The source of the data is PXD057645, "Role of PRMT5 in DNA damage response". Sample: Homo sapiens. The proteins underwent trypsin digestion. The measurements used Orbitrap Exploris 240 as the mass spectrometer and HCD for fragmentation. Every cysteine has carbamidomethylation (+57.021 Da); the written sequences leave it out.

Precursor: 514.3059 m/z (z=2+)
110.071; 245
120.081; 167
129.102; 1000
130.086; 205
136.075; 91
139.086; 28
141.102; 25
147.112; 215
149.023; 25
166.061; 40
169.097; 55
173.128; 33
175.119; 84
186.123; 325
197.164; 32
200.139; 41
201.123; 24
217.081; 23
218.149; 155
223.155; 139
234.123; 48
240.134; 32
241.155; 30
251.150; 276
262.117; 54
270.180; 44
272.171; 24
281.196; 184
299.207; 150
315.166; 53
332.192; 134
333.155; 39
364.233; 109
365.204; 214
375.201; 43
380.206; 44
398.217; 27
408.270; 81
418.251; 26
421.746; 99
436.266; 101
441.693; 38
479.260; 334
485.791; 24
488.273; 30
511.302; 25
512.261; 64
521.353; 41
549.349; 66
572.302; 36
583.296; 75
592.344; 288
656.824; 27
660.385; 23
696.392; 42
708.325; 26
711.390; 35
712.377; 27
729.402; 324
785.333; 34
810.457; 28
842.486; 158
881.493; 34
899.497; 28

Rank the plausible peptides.
GKLHIFNAK 99%

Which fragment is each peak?
110.071 [imm(H)] | 120.081 [imm(F)] | 129.102 [y1-H2O] | 130.086 [y1-NH3] | 147.112 [y1] | 169.097 [b2-NH3] | 186.123 [b2] | 200.139 [y2-H2O] | 201.123 [y2-NH3] | 218.149 [y2] | 223.155 [LH-CO internal] | 234.123 [FN-CO internal] | 240.134 [y4^2+] | 251.150 [LH internal] | 262.117 [FN internal] | 281.196 [b3-H2O] | 299.207 [b3] | 315.166 [y3-NH3] | 332.192 [y3] | 333.155 [FNA internal] | 364.233 [LHI internal] | 365.204 [y6^2+] | 375.201 [IFN internal] | 398.217 [HIF internal] | 408.270 [a4] | 418.251 [b4-H2O] | 421.746 [y7^2+] | 436.266 [b4] | 479.260 [y4] | 485.791 [y8^2+] | 511.302 [LHIF internal] | 512.261 [HIFN internal] | 521.353 [a5] | 549.349 [b5] | 592.344 [y5] | 712.377 [y6-NH3] | 729.402 [y6] | 810.457 [b7] | 842.486 [y7] | 881.493 [b8]

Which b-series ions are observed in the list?
b2, b3, b4, b5, b7 and b8.

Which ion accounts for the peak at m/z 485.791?
Ion: y8^2+. m/z: 485.791. Corresponds to the last 8 residues (KLHIFNAK), charge 2+.

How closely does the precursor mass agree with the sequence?
Error in ppm: -0.2 (calculated m/z 514.3060).

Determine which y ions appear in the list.
y1, y2, y3, y4, y5, y6, y7 and y8.